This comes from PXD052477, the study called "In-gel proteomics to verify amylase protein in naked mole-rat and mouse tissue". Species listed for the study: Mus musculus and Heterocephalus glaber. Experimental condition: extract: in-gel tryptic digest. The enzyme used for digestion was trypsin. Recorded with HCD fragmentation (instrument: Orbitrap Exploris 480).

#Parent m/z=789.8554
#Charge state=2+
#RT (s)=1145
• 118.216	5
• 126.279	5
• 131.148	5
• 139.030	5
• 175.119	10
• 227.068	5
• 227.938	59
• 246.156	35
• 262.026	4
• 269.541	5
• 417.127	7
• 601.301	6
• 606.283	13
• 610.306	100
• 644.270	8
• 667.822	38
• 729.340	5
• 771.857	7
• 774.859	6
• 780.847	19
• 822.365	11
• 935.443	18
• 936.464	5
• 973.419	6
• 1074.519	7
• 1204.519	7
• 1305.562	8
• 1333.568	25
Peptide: (ac)-SDDGARLSEGSSEAR (prob. 0.99)
Modifications: acetylation on the N-terminus
Elemental formula: C60H99N21O29
Calculated mass: 1577.6918 Da
Bonds covered: 9 of 14
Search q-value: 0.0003
Taxon: Heterocephalus glaber
Precursor neutral mass: 1577.696 Da
Residues the ladder does not order: S1-D2, A5-R6, S8-E9, G10-S12
Ions assigned:
175.119 y1
246.156 y2
606.283 y6
822.365 y8
935.443 y9
610.306 y12(2+)
667.822 y13(2+)
417.127 b4
644.270 b6
973.419 b9
1204.519 b12
1333.568 b13
1074.519 y10-NH3
601.301 y12-H2O(2+)
227.068 b2-H2O
1305.562 a13
780.847 p-H2O(2+)